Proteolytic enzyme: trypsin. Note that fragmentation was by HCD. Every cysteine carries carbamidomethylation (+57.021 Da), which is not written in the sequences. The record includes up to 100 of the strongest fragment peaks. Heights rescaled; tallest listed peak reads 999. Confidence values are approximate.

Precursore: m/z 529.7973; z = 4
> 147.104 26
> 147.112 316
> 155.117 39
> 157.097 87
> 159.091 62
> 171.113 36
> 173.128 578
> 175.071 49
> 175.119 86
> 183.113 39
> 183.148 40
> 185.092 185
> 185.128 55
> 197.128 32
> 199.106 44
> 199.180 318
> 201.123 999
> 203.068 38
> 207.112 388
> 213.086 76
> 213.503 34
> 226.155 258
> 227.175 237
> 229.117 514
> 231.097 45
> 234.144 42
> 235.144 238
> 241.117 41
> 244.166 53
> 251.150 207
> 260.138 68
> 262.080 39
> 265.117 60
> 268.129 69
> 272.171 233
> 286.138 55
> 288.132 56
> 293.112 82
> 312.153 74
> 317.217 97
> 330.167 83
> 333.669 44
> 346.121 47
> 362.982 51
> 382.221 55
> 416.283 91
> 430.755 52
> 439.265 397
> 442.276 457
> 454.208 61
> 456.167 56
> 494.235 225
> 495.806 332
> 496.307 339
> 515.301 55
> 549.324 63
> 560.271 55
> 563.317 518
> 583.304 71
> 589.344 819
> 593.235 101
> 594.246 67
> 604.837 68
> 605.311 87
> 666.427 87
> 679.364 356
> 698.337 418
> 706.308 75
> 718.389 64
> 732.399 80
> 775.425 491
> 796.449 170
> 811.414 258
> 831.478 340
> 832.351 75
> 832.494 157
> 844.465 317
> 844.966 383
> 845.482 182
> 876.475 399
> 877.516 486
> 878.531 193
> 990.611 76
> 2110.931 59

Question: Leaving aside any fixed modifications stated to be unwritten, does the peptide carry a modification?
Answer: No.

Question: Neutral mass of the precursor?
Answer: Mass (neutral) 2115.160 Da, computed as (m/z − 1.00728) × 4.

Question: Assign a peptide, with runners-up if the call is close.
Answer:
- VETVPKEDLDLPNHLVGLK 0.99

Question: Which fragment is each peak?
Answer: y1 = 147.11; a2 = 201.12; b2 = 229.12; b3-H2O = 312.15; y3 = 317.22; b3 = 330.17; y7-NH3++ = 382.22; y4 = 416.28; y8-NH3++ = 430.76; y8++ = 439.27; y9++ = 495.81; y9++ isotope = 496.31; y15+++ = 563.32; int PKEDL = 583.30; y6 = 666.43; int PKEDLD = 698.34; y15++ = 844.47; y15++ isotope = 844.97; y8 = 877.52; y9 = 990.61

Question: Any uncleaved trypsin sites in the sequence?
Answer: The enzyme failed to cut after K6, giving a count of 1.

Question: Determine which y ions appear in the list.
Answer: y1, y3, y4, y6, y8, y9 and y15.